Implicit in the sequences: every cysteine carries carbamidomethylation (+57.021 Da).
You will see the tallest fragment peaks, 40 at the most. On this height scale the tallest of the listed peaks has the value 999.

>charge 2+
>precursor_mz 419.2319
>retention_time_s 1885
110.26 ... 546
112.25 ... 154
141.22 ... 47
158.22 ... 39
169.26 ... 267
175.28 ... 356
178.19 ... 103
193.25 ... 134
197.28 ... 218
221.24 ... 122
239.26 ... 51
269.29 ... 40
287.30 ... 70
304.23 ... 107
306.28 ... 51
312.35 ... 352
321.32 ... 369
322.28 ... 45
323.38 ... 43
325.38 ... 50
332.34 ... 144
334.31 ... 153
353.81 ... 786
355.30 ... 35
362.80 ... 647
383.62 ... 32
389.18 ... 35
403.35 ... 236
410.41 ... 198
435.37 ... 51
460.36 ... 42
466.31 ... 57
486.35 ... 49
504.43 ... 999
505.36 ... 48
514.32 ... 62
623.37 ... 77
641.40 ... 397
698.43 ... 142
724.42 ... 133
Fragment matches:
- H immonium, 110.26
- a1, 112.25
- y1-NH3, 158.22
- a2, 169.26
- y1, 175.28
- b2, 197.28
- y2-NH3, 287.30
- y2, 304.23
- a3, 306.28
- y5²⁺, 321.32
- b6²⁺, 332.34
- b3, 334.31
- y3, 403.35
- prec-H2O²⁺, 410.41
- b4, 435.37
- y4-H2O, 486.35
- y4, 504.43
- y4 M+1, 505.36
- y5-H2O, 623.37
- y5, 641.40
- y6, 698.43
Suggested sequence: [Delta:H(2)C(2)]-IGHTVER, 50%
Precursor neutral mass: 836.449 Da

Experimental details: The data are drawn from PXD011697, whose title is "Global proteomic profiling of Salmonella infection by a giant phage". The sample was obtained from Salmonella phage SPN3US. Sample conditions: material: cells; medium: M9CA medium with glucose. Digestion enzyme: trypsin. Mass spectrometer used: Orbitrap Fusion Lumos. The fragment scans are low resolution (about ±0.5 m/z).